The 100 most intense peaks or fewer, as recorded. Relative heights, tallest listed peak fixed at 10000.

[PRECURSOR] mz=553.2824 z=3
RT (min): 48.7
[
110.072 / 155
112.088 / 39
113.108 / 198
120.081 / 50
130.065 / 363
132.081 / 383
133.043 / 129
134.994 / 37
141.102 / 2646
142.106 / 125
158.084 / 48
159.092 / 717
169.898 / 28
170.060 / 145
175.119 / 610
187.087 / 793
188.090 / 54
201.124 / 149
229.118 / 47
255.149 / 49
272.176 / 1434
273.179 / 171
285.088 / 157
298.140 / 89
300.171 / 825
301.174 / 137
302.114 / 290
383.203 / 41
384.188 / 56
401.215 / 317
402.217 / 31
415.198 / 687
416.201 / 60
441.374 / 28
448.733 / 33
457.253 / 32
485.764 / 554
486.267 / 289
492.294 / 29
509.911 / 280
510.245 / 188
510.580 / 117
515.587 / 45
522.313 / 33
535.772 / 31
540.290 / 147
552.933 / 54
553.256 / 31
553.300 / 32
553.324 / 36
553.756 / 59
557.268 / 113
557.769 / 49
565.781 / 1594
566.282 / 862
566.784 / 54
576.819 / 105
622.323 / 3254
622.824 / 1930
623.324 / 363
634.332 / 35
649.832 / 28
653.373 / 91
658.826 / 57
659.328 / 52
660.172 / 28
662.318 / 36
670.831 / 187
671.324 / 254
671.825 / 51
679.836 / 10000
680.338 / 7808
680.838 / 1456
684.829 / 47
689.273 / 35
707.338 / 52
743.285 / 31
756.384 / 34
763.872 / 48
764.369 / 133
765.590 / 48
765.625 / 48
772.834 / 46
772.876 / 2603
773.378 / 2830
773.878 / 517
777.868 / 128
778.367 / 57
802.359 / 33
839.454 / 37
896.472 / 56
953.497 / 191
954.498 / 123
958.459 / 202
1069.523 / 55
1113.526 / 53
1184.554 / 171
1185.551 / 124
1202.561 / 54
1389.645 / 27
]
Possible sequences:
- LWDLC[Carbamidomethyl]GGWLRPER (99%)
Formula: C75H112N22O19S
Theoretical neutral mass: 1656.8195 Da
Bond coverage: 9 of 12
Residues whose order the peaks leave open: W8-R10, P11-E12
Assigned peaks: 112.088 -> Imm-R-NH3 | 133.043 -> Imm-C(cam) | 159.092 -> Imm-W | 175.119 -> y1 | 201.124 -> int(DL-CO) | 229.118 -> int(DL) | 272.176 -> a2 | 273.179 -> a2 M+1 | 300.171 -> b2 | 301.174 -> b2 M+1 | 302.114 -> int(WD) | 383.203 -> y3-H2O | 384.188 -> y3-NH3 | 401.215 -> y3 | 402.217 -> y3 M+1 | 415.198 -> b3 | 416.201 -> b3 M+1 | 457.253 -> y7^2+ | 485.764 -> y8^2+ | 486.267 -> y8^2+ M+1 | 515.587 -> y12^3+ | 540.290 -> y4-NH3 | 553.324 -> int(WLRP) | 557.268 -> y9-NH3^2+ | 557.769 -> y9-NH3^2+ M+1 | 565.781 -> y9^2+ | 566.282 -> y9^2+ M+1 | 566.784 -> y9^2+ M+2 | 622.323 -> y10^2+ | 622.824 -> y10^2+ M+1 | 623.324 -> y10^2+ M+2 | 653.373 -> y5-NH3 | 670.831 -> y11-H2O^2+ | 671.324 -> y11-NH3^2+ | 671.825 -> y11-NH3^2+ M+1 | 679.836 -> y11^2+ | 680.338 -> y11^2+ M+1 | 680.838 -> y11^2+ M+2 | 763.872 -> y12-H2O^2+ | 764.369 -> y12-NH3^2+ | 772.876 -> y12^2+ | 773.378 -> y12^2+ M+1 | 773.878 -> y12^2+ M+2 | 802.359 -> b7 | 839.454 -> y6-NH3 | 896.472 -> y7-NH3 | 953.497 -> y8-NH3 | 954.498 -> y8-NH3 M+1 | 1113.526 -> y9-NH3

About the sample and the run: Organism of origin: Homo sapiens. Experimental condition: strain: U2OS; material: cells; method: Q Exactive HF; fraction: F6. The protease here was trypsin. Which fragmentation method? HCD.